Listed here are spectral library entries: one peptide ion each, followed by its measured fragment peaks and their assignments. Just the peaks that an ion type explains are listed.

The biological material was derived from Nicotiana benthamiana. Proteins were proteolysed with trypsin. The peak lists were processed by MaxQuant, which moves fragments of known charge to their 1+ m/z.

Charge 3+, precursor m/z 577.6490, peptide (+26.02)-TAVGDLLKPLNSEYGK
mz[102.055]=4 imm(E)
mz[129.102]=52 y1-H2O
mz[130.086]=5 y1-NH3
mz[136.076]=9 imm(Y)
mz[147.113]=9 y1
mz[171.113]=50 a2
mz[183.149]=4 int(PL-CO)
mz[199.108]=53 b2
mz[204.134]=12 y2
mz[211.144]=3 int(PL)
mz[242.186]=6 int(LK)
mz[272.124]=7 int(VGD)
mz[286.140]=17 int(GDL)
mz[298.176]=7 b3
mz[367.198]=11 y3
mz[385.211]=6 int(VGDL)
mz[399.224]=10 int(GDLL)
mz[470.225]=17 b5
mz[697.315]=8 y6
mz[810.400]=5 y7
mz[907.452]=100 y8
mz[1035.547]=30 y9
mz[1148.634]=9 y10
mz[1261.715]=8 y11
mz[1376.742]=7 y12
mz[1433.763]=75 y13
mz[1532.832]=55 y14
mz[1603.870]=28 y15
Assignment confidence: 85%